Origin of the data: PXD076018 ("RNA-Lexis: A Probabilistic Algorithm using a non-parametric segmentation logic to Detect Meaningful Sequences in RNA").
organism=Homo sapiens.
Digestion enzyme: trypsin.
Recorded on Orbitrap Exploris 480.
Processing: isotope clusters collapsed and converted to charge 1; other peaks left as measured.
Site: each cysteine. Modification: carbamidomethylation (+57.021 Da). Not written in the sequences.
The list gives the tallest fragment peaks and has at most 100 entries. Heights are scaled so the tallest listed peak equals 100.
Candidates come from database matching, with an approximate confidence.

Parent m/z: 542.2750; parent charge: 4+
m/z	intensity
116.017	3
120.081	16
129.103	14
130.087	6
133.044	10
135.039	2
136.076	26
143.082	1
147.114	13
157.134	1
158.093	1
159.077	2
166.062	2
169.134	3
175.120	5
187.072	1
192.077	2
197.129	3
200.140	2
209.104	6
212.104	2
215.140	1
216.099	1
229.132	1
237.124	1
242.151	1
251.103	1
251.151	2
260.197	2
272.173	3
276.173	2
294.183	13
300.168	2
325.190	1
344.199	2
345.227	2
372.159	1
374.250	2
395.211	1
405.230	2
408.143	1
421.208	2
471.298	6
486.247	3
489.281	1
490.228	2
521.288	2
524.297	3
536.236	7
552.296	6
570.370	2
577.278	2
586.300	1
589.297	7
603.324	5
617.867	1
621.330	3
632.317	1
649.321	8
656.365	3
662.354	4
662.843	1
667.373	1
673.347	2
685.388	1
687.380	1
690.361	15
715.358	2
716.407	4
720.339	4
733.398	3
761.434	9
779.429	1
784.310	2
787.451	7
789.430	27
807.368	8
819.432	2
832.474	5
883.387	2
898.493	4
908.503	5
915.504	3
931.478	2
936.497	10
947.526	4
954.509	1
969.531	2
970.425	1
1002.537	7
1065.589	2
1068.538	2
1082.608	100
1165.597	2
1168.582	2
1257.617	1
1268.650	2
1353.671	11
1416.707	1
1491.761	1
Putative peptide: AHPVFYQGTYSQALNDAKR [99%]
Modifications: none; Calculated monoisotopic mass: 2165.0654 Da; Precursor error: +2.5 ppm; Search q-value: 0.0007; Protein match: FAS-associated factor 2 (FAF2, Q96CS3); Residues: 150-168; Protein's organism: Homo sapiens; Measured neutral mass: 2165.071 Da
Annotation:
imm Y 136.076
imm F 120.081
y9 1002.537
y7 787.451
b2 209.104
b5 552.296
y5 603.324
y1 175.120
y6 716.407
a5 524.297
y8 915.504
b6 715.358
y3 374.250
y10 1165.597
b4 405.230
y5-NH3 586.300
y4 489.281
y1-NH3 158.093